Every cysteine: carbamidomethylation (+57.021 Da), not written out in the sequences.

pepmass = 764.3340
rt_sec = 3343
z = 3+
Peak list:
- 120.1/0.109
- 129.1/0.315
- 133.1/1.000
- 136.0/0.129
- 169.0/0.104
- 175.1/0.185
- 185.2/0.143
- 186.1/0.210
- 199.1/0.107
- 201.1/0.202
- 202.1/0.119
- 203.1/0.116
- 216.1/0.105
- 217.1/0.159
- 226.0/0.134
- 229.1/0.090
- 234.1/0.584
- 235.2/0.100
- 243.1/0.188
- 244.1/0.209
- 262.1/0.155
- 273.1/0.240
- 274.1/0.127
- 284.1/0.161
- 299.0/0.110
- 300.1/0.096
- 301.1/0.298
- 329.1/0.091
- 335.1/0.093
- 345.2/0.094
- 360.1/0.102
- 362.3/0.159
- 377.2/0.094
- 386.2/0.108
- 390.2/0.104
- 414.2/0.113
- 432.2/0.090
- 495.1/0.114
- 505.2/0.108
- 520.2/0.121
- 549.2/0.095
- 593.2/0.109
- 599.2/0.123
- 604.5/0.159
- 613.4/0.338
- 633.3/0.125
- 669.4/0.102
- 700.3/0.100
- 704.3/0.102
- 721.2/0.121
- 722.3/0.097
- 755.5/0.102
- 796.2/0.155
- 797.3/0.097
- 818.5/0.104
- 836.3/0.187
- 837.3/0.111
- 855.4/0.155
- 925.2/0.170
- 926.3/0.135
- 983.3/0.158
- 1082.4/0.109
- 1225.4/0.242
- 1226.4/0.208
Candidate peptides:
#1 GANFDKYEGQDIVSNASCTTN: 0.99
Molecular formula: C94H143N27O38S; Monoisotopic mass: 2289.9808 Da; Bond coverage: 11 of 20; Neutral mass: 2289.980 Da; Termini: one end was not made by the enzyme; Stretches of unproven order: G1-A2, Y7-D11, I12-A16
Peak identities: 133.1 -> y1, 234.1 -> y2, 613.4 -> b11^2, 129.1 -> b2, 1225.4 -> b11, 1226.4 -> b11 iso1, 243.1 -> b3, 836.3 -> y8-H2O, 217.1 -> y2-NH3, 855.4 -> b16^2, 226.0 -> b3-NH3, 136.0 -> Imm-Y, 633.3 -> b6, 495.1 -> y4, 120.1 -> Imm-F, 1082.4 -> y19^2 or a10, 505.2 -> b5, 216.1 -> y2-H2O, 390.2 -> b4, 335.1 -> y3

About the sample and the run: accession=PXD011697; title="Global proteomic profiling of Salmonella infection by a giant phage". Organism(s): Salmonella phage SPN3US. The sample: material: cells; medium: M9CA medium with glucose. Proteins were digested with trypsin. The mass spectrometer used for acquisition was Orbitrap Fusion Lumos. MS2 resolution: low (0.5 m/z tolerance).